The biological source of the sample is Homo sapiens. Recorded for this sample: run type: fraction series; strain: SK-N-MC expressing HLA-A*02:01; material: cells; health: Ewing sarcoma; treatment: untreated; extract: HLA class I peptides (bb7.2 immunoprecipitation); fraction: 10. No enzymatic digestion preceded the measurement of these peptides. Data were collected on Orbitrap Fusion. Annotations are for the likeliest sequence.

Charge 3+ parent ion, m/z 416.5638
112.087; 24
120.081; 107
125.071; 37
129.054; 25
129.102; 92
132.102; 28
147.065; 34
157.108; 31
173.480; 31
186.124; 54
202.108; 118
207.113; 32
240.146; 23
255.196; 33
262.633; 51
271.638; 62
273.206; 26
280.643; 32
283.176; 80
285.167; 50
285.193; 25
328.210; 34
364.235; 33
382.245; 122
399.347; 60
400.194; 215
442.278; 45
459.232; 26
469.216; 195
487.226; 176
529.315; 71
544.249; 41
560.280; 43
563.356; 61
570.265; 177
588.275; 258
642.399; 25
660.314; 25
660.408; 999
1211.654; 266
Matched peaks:
mz,ion
132.102,y1 +L
563.356,y5
660.408,y6 +P
285.167,b2 +RQ
400.194,b3 +D
487.226,b4 +S
588.275,b5 +T
469.216,b4-H2O
570.265,b5-H2O
459.232,a4
560.280,a5
186.124,internal GK
283.176,internal PGK
285.193,internal GKV
382.245,internal PGKV
529.315,internal PGKVF
112.087,imm. R-NH3
120.081,imm. F
Assignment: RQDSTPGKVFL (confidence 99%)
Mods: none
Elemental formula: C55H90N16O17
Matched intensity: 70%
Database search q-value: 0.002
Protein's organism: Homo sapiens
Observed mass: 1246.670 Da
Order taken from the database: R1-Q2, G7-F10